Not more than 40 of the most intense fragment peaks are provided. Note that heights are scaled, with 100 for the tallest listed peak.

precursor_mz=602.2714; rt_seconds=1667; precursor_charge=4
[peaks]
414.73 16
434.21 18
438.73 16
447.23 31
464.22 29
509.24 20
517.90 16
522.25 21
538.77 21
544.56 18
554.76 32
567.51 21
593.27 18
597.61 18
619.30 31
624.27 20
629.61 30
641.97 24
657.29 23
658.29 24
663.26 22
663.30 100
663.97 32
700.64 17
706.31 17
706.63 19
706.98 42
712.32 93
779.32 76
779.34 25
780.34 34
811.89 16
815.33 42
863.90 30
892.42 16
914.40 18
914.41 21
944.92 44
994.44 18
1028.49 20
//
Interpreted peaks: nothing assigned
Match: no reliable match

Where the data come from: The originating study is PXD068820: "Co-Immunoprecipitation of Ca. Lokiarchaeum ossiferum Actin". The biological source of the sample is Candidatus Lokiarchaeum ossiferum. The sample: material: formaldehyde-crosslinked cell lysate; treatment: anti-Lokiactin antibody pull-down; extract: immunoprecipitation, on-bead digest. The protein sample was treated with trypsin for digestion. Which instrument? timsTOF HT.